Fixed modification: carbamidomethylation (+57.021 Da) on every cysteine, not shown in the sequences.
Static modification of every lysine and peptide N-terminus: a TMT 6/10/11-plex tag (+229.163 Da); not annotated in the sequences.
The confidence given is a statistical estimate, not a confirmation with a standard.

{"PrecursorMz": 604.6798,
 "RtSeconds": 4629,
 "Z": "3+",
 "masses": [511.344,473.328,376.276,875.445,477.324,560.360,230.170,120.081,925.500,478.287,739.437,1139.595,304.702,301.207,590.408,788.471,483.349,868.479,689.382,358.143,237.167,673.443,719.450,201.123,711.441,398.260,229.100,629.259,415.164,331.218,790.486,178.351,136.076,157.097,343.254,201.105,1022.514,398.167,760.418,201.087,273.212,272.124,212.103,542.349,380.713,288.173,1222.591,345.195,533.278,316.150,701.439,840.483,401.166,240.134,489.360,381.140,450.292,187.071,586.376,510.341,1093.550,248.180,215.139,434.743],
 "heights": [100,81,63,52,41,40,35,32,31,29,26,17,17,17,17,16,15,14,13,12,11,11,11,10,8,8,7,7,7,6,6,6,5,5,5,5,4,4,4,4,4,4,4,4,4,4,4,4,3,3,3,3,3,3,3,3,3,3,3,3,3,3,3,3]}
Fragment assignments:
b3 511.34
y2 473.33
y1 376.28
y3 560.36
cleaved tag 230.17
b7 925.50
b5 739.44
b9 1139.60
b1 301.21
y5 788.47
a3 483.35
b6 868.48
int(PME) 358.14
y2++ 237.17
y4 673.44
int(IS) 201.12
a5 711.44
b2 398.26
int(PM) 229.10
int(PMEGVD) 629.26
int(PMEG) 415.16
int(GV) 157.10
int(PM-CO) 201.11
a1 273.21
int(GVD) 272.12
y3-H2O 542.35
int(DIS) 316.15
a6 840.48
int(EGVD) 401.17
int(EG) 187.07
Peptide call: APLPMEGVDISPK (prob. 0.99)
Modifications: only the fixed ones
Molecular formula: C76[13C]8H140N16[15N]2O23S
Theoretical neutral mass: 1811.0269 Da
Intensity explained: 65%
Bond coverage: 11 of 12
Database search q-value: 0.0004
Specificity: one end was not made by the enzyme

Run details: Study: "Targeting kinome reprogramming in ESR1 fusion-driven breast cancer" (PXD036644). Species in the dataset: Homo sapiens and Mus musculus. Recorded for this sample: material: patient-derived xenograft tumor; clinical group: ER-positive breast cancer; fraction: 05. Proteins were subjected to digestion with trypsin. Instrument: LTQ Orbitrap (fragmentation by HCD).